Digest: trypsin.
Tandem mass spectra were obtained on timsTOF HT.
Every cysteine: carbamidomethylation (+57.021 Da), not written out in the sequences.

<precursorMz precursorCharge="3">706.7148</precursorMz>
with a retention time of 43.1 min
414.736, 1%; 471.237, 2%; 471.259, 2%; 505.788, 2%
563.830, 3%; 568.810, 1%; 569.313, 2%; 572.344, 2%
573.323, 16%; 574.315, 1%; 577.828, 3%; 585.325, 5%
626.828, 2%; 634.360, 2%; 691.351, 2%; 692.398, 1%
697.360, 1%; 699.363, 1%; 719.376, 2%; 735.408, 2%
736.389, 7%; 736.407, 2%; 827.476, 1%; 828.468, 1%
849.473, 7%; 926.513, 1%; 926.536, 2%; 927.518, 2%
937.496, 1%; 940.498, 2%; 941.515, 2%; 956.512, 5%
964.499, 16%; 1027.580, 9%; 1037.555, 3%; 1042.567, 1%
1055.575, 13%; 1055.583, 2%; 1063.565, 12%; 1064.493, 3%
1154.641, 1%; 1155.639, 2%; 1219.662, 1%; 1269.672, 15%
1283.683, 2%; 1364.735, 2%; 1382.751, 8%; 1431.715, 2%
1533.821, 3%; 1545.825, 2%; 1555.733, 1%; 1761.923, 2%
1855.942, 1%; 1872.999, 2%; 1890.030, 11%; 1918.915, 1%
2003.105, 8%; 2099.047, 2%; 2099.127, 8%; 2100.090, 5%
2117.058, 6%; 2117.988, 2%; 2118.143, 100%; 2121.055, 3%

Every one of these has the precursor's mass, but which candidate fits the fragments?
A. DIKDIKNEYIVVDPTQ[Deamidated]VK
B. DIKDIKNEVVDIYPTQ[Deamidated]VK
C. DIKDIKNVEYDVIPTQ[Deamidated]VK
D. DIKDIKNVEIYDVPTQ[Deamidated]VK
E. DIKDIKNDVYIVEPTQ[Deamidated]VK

The answer is B, DIKDIKNEVVDIYPTQ[Deamidated]VK.

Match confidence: 90%
Peaks accounted for:
- int(DIKN), 471.259
- b10-H2O++, 568.810
- b10-NH3++, 569.313
- y5, 573.323
- b10++, 577.828
- b5, 585.325
- b11-NH3++, 626.828
- y6, 736.389
- b7, 827.476
- y7, 849.473
- b8, 956.512
- y8, 964.499
- a9, 1027.580
- b9-H2O, 1037.555
- b9, 1055.575
- y9, 1063.565
- b10, 1154.641
- b10 isotope, 1155.639
- b11, 1269.672
- b12-H2O, 1364.735
- b12, 1382.751
- y13, 1533.821
- b13, 1545.825
- y15, 1761.923
- b16-NH3, 1855.942
- y16-NH3, 1872.999
- y16, 1890.030
- y17, 2003.105
- p, 2118.143